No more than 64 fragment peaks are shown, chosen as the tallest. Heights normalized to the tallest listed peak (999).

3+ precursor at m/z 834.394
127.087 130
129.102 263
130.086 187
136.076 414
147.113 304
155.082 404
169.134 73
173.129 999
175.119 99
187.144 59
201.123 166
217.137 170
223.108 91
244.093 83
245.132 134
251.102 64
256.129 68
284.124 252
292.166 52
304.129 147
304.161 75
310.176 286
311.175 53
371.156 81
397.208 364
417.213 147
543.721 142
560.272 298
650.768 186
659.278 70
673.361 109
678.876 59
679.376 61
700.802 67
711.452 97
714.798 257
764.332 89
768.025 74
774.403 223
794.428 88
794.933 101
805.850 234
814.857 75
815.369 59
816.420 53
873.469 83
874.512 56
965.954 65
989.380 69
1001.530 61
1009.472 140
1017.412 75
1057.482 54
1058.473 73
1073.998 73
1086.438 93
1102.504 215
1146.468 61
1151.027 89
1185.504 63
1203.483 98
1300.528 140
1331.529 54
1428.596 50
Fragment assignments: 173.13 a2, 136.08 imm(Y), 155.08 internal-PG, 397.21 y3, 147.11 y1, 560.27 y4, 310.18 y2, 129.10 y1-H2O, 284.12 internal-PGE, 805.85 b15-H2O 2+, 774.40 y6, 1102.50 y19 2+, 130.09 y1-NH3, 201.12 b2, 1009.47 y17 2+, 127.09 internal-PG-CO, 673.36 y5, 223.11 internal-YS-CO, 1151.03 y20 2+, 244.09 internal-DQ, 873.47 y7, 371.16 internal-PGES, 814.86 b15 2+, 1074.00 y18 2+, 965.95 y16 2+, 251.10 internal-YS, 1001.53 y8, 292.17 y2-H2O
Best candidate: SLPGESGEEREDVDQVTLYSYK, probability 99%
Elemental formula: C107H165N27O42 | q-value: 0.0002 | Neutral mass: 2500.160 Da

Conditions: Protease: trypsin. These spectra were measured on Q Exactive.